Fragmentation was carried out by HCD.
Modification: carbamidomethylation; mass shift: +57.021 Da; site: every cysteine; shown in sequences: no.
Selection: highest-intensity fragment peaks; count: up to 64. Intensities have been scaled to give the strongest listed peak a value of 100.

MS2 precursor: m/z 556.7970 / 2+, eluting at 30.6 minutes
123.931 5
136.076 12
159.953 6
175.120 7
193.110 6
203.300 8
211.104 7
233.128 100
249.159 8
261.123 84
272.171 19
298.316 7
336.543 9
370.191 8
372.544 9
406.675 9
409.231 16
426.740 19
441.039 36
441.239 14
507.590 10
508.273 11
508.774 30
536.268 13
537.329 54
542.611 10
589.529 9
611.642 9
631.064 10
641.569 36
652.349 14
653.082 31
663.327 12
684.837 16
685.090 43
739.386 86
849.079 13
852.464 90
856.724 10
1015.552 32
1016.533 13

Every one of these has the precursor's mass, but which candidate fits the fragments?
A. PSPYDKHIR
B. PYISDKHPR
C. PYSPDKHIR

The answer is B.

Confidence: 0.99
Marked peaks:
mz,ion
175.120,y1 +R
272.171,y2 +P
409.231,y3 +H
537.329,y4 +K
652.349,y5 +D
739.386,y6 +S
370.191,y6^2
852.464,y7 +I
426.740,y7^2
1015.552,y8 +Y
508.273,y8^2
261.123,b2 +PY
233.128,a2
136.076,imm(Y)